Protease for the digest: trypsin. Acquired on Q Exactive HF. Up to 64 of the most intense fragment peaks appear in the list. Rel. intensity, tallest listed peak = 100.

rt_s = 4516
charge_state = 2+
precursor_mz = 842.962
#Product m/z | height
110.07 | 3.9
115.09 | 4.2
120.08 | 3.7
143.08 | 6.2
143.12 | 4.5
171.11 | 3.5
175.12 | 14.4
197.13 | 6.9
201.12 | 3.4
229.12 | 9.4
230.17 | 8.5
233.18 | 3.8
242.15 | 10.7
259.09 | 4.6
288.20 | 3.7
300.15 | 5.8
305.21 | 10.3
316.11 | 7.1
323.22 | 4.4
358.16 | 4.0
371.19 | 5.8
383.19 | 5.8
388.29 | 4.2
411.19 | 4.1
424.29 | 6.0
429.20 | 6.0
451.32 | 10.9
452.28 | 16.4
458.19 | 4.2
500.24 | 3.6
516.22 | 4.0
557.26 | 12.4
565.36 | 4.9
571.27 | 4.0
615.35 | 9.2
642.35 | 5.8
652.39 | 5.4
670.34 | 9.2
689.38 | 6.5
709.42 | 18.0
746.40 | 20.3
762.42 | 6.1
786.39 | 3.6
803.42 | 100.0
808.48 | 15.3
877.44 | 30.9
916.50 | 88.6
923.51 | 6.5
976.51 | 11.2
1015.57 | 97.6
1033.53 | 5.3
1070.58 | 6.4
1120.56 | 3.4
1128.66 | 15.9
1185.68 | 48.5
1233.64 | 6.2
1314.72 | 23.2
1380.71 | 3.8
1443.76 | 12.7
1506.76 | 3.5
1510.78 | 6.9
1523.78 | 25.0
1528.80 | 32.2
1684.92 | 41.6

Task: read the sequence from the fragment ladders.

The precursor ion at m/z 842.962 carries charge 2+, so its neutral mass is 1683.909 Da.

From the C-terminus, the y series, with water plus one proton (19.018) as its origin:
y1 451.32: +432.30 = K(+304.21)
y2 565.36: +114.04 = N
y3 652.39: +87.03 = S
y4 709.42: +57.03 = G
y5 808.48: +99.06 = V
y6 923.51: +115.03 = D
y7 1070.58: +147.07 = F
y8 1233.64: +163.06 = Y
The whole peptide (MH+) lies 451.28 above the last y ion, matching F with the terminal +304.21

b-ion series, N-terminus onward, starting at 1.007 (a proton):
b1 452.28: +451.27 = F with the terminal +304.21
b2 615.35: +163.07 = Y
b3 762.42: +147.07 = F
b4 877.44: +115.02 = D
b5 976.51: +99.07 = V
b6 1033.53: +57.02 = G
b7 1120.56: +87.03 = S
Difference between MH+ less water and the last b ion: 546.35 = a gap that may be K(+304.21) + N (this step gives no order)

It matches (+304.21)-FYFDVGSNK(+304.21), which is 1683.912 Da by calculation.

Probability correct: 99%
Identified fragments:
451.32,y1+
565.36,y2+
652.39,y3+
709.42,y4+
808.48,y5+
923.51,y6+
1070.58,y7+
1233.64,y8+
452.28,b1+
615.35,b2+
762.42,b3+
877.44,b4+
976.51,b5+
1033.53,b6+
1120.56,b7+
424.29,a1+
1684.92,p+
120.08,immonium F
305.21,tag ion